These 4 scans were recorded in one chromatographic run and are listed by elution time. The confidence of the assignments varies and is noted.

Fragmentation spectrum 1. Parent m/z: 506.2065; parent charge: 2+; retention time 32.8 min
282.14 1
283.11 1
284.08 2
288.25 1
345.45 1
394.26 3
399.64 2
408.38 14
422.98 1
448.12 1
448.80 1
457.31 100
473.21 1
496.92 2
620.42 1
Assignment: S[+79.9663]GS[+79.9663]FGKLR - probable, 90%
Cleavages seen: 1 of 7
Peak assignments: y6++ at 394.26; p-H3PO4++ at 457.31

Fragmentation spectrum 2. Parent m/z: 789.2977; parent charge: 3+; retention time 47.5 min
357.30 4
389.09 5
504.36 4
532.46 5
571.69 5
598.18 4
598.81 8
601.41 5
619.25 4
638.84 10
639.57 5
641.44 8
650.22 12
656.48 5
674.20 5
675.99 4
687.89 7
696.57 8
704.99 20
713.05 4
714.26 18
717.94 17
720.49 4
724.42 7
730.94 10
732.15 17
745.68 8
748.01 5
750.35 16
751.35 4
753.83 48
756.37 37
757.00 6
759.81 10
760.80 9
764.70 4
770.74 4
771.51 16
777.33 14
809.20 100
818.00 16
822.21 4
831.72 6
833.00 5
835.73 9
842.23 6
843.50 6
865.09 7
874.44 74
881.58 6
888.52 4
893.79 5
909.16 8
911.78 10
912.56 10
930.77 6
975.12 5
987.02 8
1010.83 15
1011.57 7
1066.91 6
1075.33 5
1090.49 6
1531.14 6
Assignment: DTEC[+57.0215]LLQDS[+79.9663]S[+79.9663]DIEAMEGHR - probable, 90%
Cleavages seen: 8 of 18
Peak assignments: y11++ at 696.57; y12++ at 753.83; y13++ at 818.00; y14++ at 874.44; y15++ at 930.77; y16++ at 1010.83; y17++ at 1075.33; b5 at 619.25; b6 at 732.15; b9++ at 571.69; y12-H3PO4++ at 704.99; b6-H2O at 714.26; b12-H3PO4++ at 720.49; y13-H2O++ or y13-NH3++ at 809.20; p-H3PO4+++ at 756.37

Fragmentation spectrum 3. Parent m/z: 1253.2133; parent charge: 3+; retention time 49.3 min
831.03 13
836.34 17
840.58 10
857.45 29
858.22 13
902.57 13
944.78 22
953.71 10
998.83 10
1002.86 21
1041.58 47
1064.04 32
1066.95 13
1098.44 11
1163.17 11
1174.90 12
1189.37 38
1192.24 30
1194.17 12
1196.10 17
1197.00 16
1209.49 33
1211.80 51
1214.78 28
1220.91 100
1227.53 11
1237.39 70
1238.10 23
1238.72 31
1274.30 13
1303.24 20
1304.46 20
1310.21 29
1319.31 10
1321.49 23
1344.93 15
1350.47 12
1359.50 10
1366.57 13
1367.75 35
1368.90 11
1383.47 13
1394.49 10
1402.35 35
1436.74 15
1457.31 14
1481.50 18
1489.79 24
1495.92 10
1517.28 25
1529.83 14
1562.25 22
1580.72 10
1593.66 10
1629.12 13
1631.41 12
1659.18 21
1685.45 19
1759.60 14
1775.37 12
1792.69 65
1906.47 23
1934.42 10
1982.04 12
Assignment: unassigned

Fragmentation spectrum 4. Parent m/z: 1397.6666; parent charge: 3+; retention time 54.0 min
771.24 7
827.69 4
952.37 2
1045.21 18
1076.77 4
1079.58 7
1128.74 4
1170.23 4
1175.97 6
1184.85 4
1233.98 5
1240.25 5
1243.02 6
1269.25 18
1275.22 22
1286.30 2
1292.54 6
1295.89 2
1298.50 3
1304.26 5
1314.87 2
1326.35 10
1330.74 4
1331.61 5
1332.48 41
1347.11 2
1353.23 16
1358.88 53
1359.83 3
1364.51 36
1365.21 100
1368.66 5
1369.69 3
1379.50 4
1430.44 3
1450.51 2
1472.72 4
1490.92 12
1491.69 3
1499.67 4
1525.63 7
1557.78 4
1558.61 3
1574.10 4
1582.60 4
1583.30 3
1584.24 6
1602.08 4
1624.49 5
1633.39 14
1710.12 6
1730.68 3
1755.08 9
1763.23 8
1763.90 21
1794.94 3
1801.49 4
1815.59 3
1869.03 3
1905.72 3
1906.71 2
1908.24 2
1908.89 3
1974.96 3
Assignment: unassigned

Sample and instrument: Organism(s): Mus musculus. Sample details: run type: fraction series; material: testis; extract: phosphopeptides, SCX-IMAC enrichment; fraction: 5. The protease used was trypsin. Instrument: LTQ Orbitrap (fragmentation by CID). Fragment tolerance: 0.5 m/z.